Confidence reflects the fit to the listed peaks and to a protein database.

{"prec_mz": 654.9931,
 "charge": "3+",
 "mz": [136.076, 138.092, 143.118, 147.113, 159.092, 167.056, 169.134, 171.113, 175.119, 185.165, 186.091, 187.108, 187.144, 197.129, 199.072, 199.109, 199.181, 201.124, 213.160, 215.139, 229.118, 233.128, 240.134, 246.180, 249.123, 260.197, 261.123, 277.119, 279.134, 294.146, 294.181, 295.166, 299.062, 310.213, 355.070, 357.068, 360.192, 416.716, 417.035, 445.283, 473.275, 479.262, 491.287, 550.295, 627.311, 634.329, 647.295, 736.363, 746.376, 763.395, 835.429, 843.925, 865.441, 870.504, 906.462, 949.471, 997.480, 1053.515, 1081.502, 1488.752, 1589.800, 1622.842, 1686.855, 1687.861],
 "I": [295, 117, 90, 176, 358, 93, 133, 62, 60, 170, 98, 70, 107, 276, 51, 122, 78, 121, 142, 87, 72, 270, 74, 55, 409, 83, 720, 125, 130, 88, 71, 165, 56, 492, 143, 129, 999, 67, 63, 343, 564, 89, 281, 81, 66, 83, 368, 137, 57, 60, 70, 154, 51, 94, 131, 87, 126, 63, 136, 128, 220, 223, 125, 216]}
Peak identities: 147.113 y1 | 249.123 a2 | 260.197 y2 | 277.119 b2 | 736.363 y13-NH3++ | 835.429 y7 | 843.925 y15++ | 906.462 y8 | 1488.752 y13 | 1589.800 y14 | 1686.855 y15 | 1687.861 y15 13C
Possible sequences:
- FEPTIQGHFAEGM(+15.99)LELK | 99%
Monoisotopic mass: 1961.9557 Da
Intensity explained: 18%
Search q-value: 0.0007
Neutral mass: 1961.957 Da

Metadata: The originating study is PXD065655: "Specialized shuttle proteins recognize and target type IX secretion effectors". Origin (species): Flavobacterium johnsoniae. Experimental condition: strain: CJ1827 (streptomycin-resistant derivative of ATCC 17061); material: cell lysate; medium: Casitone Yeast Extract (CYE); extract: anti-GFP co-immunoprecipitation after DSSO cross-linking. Proteolytic enzyme: trypsin. Instrument for these spectra: Q Exactive Plus. Note that fragments of known charge are reported as if singly charged.